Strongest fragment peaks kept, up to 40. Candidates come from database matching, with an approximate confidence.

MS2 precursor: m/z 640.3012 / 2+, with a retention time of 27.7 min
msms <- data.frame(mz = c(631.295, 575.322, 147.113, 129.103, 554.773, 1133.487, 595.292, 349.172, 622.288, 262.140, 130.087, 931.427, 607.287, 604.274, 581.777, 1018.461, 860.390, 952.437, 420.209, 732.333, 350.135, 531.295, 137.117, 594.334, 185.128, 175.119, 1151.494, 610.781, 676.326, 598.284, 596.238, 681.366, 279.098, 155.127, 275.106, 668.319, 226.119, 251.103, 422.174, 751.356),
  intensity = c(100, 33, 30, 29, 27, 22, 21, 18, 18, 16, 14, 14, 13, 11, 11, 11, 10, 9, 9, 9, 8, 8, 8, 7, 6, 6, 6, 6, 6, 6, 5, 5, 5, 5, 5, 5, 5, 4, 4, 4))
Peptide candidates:
* [+42.0106]-ERFEQQASDK, probability 75%
* anything else, probability 25%
Matched peaks: 631.295 -> precursor-H2O^2+, 147.113 -> y1, 129.103 -> y1-H2O, 554.773 -> y9^2+, 1133.487 -> b9, 349.172 -> y3, 262.140 -> y2, 130.087 -> y1-NH3, 931.427 -> b7, 604.274 -> b4, 1018.461 -> b8, 860.390 -> b6, 952.437 -> y8, 420.209 -> y4, 732.333 -> b5, 676.326 -> y6

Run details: Organism of origin: Drosophila melanogaster. Conditions of this sample: strain: S2R+; material: cells; silac mix: Hakai knockdown (heavy) vs lacZ control knockdown (light), forward. Digested with trypsin. Acquisition: HCD on Q Exactive Plus.